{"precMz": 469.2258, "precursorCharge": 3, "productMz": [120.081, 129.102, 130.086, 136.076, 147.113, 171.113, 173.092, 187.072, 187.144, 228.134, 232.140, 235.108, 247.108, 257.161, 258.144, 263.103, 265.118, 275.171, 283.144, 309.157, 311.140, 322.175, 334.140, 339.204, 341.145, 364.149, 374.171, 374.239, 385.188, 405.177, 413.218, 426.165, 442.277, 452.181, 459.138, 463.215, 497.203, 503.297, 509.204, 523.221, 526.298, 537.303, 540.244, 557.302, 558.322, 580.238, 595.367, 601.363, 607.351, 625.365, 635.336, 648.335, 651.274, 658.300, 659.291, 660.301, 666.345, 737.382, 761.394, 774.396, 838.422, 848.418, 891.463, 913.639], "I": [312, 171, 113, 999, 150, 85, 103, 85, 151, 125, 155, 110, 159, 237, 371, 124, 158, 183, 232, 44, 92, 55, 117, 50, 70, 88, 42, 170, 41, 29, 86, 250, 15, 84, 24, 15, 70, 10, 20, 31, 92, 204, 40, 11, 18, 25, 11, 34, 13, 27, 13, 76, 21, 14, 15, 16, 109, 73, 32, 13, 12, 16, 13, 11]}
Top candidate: YFDAATAEYVQK, probability 0.99
PTMs: none; Molecular formula: C65H92N14O21; Monoisotopic mass: 1404.6561 Da; Explained intensity: 73%; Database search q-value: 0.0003; Protein: Fructose-1,6-bisphosphatase isozyme 2 (Fbp2, P70695); Position in protein: 219-230; Taxon: Mus musculus; Stretches of unproven order: Y1-F2
Fragment assignments:
120.081,immonium F
129.102,y1-H2O
130.086,y1-NH3
136.076,immonium Y
147.113,y1
173.092,internal-AT
187.072,internal-DA
228.134,internal-VQ
235.108,internal-FD-CO
257.161,y2-H2O
258.144,y2-NH3
263.103,internal-FD
275.171,y2
283.144,a2
311.140,b2
334.140,internal-FDA
364.149,internal-AEY
374.239,y3
405.177,internal-FDAA
426.165,b3
463.215,internal-AEYV
497.203,b4
537.303,y4
648.335,y5-H2O
651.274,b6-H2O
666.345,y5
737.382,y6
838.422,y7
891.463,y8-H2O

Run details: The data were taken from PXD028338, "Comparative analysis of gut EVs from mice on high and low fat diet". Organism of origin: Mus musculus. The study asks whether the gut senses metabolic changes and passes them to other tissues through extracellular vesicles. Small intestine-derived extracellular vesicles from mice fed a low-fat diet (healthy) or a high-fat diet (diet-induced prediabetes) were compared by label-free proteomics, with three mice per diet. Experimental condition: material: small intestine-derived extracellular vesicles; treatment: high-fat diet; extract: ultracentrifugation and sucrose cushion EV pellet. The protein sample was treated with trypsin for digestion. Mass spectrometer: Q Exactive HF.